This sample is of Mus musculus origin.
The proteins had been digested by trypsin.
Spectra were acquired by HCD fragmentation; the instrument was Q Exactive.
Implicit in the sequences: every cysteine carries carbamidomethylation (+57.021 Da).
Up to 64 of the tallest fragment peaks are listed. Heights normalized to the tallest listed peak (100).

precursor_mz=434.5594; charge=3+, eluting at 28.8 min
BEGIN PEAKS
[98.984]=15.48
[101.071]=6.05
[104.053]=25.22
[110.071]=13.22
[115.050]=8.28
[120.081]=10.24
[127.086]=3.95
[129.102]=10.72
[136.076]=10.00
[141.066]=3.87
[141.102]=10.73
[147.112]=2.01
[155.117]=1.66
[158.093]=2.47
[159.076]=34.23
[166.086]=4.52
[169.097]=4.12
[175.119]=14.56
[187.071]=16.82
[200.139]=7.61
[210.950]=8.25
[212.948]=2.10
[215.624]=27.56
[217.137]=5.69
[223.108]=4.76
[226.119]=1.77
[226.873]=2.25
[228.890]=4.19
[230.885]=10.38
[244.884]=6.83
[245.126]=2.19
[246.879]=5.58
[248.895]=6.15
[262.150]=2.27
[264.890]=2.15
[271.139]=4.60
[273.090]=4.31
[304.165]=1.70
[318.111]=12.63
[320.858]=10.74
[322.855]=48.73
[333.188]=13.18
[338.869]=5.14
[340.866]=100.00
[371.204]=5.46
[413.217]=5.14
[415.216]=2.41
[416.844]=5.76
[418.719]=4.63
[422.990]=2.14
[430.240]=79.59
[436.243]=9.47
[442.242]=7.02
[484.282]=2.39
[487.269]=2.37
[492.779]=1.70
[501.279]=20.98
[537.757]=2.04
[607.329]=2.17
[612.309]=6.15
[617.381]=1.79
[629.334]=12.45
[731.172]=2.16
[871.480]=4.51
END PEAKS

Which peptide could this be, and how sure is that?
DAMLK(gg)QAPASR
ID confidence: 99%

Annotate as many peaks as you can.
y4 = 430.240, a2 = 159.076, y4²⁺ = 215.624, immonium M = 104.053, y5 = 501.279, b2 = 187.071, y1 = 175.119, y3 = 333.188, b3 = 318.111, y6 = 629.334, internal-AP-CO = 141.102, y7²⁺ = 436.243, internal-K(gg)QA = 442.242, y6-NH3 = 612.309, immonium Q = 101.071, internal-K(gg)Q = 371.204, y4-NH3 = 413.217, y7 = 871.480, internal-AP = 169.097, y1-NH3 = 158.093, internal-MLK(gg) = 487.269, y2 = 262.150, y2-NH3 = 245.126, y8²⁺ = 492.779

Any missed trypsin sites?
None present.